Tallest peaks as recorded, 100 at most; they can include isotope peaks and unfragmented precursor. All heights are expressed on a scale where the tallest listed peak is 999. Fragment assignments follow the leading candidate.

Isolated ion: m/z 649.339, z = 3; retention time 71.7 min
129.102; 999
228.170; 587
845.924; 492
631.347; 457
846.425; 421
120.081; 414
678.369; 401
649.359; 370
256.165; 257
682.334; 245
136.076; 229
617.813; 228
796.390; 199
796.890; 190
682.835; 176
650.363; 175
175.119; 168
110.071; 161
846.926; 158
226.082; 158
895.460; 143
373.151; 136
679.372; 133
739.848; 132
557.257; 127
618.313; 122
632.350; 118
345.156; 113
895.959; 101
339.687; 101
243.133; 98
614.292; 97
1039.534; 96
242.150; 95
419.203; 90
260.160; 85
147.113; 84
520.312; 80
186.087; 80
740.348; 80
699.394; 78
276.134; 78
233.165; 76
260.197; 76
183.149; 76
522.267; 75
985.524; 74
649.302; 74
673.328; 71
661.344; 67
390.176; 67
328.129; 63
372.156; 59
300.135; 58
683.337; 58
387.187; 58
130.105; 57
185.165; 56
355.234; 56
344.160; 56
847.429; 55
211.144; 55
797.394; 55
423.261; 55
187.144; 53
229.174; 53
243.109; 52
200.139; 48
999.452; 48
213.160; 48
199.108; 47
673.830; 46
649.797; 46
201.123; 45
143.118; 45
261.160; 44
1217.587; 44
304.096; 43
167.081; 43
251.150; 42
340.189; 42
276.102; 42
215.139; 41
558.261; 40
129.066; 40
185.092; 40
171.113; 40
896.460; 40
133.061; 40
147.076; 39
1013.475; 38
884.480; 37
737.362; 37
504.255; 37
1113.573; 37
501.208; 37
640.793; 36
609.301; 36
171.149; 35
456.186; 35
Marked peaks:
m/z 175.119: y1 +R
m/z 678.369: y5
m/z 339.687: y5++
m/z 617.813: y11++
m/z 682.334: y12++ +E
m/z 739.848: y13++ +D
m/z 796.390: y14++ +L
m/z 845.924: y15++ +V
m/z 895.460: y16++ +V
m/z 256.165: b2 +(cam)-VV
m/z 355.234: b3 +V
m/z 661.344: y5-NH3
m/z 1217.587: y11-NH3
m/z 609.301: y11-NH3++
m/z 673.328: y12-H2O++
m/z 129.102: a1
m/z 228.170: a2
m/z 171.113: int. PT-CO
m/z 185.165: int. VL-CO
m/z 199.108: int. PT
m/z 213.160: int. VL
m/z 504.255: int. PYSR
m/z 557.257: int. PTSGVD
m/z 136.076: Y immonium
m/z 130.105: a1 isotope
m/z 229.174: a2 isotope
m/z 340.189: y5++ isotope
m/z 558.261: int. PTSGVD isotope
m/z 618.313: y11++ isotope
m/z 673.830: y12-H2O++ isotope
m/z 679.372: y5 isotope
m/z 682.835: y12++ isotope
m/z 683.337: y12++ 2nd isotope
m/z 740.348: y13++ isotope
m/z 796.890: y14++ isotope
m/z 797.394: y14++ 2nd isotope
m/z 846.425: y15++ isotope
m/z 846.926: y15++ 2nd isotope
m/z 847.429: y15++ 3rd isotope
m/z 895.959: y16++ isotope
m/z 896.460: y16++ 2nd isotope
Plausible peptides:
1) (cam)-VVVLDEPTSGVDPYSRR - likely
Observed mass: 1944.995 Da

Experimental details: This sample is of Bos taurus origin. Recorded for this sample: material: rod outer segment membranes. Digestion protease: trypsin. Instrument: Orbitrap Exploris 480; fragmentation: HCD.